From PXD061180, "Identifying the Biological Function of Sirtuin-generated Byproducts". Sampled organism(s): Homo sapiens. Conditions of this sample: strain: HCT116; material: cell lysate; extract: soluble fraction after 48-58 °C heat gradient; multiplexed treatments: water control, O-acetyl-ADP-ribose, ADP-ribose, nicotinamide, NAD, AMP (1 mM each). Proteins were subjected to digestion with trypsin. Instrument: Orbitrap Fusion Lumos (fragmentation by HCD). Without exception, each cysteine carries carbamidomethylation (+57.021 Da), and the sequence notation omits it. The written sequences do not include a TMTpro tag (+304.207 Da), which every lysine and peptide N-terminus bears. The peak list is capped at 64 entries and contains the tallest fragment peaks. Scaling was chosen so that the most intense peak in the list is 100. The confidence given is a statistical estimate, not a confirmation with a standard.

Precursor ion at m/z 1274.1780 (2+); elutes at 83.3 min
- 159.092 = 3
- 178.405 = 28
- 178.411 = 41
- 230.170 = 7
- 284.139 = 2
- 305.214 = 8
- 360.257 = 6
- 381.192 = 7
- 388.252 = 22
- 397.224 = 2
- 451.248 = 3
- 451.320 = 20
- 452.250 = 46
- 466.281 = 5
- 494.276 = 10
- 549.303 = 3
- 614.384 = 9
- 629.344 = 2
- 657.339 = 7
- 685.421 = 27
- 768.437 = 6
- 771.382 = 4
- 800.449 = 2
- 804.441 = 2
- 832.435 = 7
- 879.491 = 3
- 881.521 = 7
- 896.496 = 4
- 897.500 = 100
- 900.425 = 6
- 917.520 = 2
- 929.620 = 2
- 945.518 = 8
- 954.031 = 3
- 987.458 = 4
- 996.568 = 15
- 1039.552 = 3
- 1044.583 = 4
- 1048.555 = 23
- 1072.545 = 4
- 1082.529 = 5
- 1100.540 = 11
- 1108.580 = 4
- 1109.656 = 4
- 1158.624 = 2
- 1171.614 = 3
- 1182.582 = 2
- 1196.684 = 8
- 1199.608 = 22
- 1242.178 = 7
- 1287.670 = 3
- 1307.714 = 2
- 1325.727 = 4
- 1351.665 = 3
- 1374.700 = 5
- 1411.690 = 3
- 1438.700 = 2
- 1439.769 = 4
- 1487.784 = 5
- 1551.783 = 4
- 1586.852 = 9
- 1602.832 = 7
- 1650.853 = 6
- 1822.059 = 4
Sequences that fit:
- M(ox)PPWIYNESLVPDAYK - 99%
Formula: C107[13C]14H181N21[15N]4O32S
Calculated monoisotopic mass: 2546.3376 Da
Precursor error: +1.5 ppm
Intensity explained: 69%
Bond coverage: 14 of 15
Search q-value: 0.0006
Organism: Homo sapiens
Precursor neutral mass: 2546.341 Da
Marked peaks: 451.320 is y1 +K, 614.384 is y2 +Y, 685.421 is y3 +A, 800.449 is y4 +D, 897.500 is y5 +P, 996.568 is y6 +V, 1109.656 is y7 +L, 1196.684 is y8 +S, 1325.727 is y9 +E, 1439.769 is y10 +N, 1602.832 is y11 +Y, 1048.555 is y15++, 452.250 is b1 +M(ox), 549.303 is b2 +P, 832.435 is b4 +PW, 945.518 is b5 +I, 1108.580 is b6 +Y, 1351.665 is b8 +NE, 1438.700 is b9 +S, 1551.783 is b10 +L, 1650.853 is b11 +V, 879.491 is y5-H2O, 1307.714 is y9-H2O, 1039.552 is y15-H2O++, 768.437 is b4-CH4SO, 881.521 is b5-CH4SO, 1044.583 is b6-CH4SO, 1158.624 is b7-CH4SO, 1287.670 is b8-CH4SO, 1374.700 is b9-CH4SO, 1487.784 is b10-CH4SO, 1586.852 is b11-CH4SO, 804.441 is a4, 917.520 is a5, 1242.178 is prec-CH4SO++, 284.139 is internal-PW, 381.192 is internal-PPW, 397.224 is internal-PWI, 494.276 is internal-PPWI, 657.339 is internal-PPWIY, 771.382 is internal-PPWIYN, 159.092 is immonium W, 305.214 is whole tag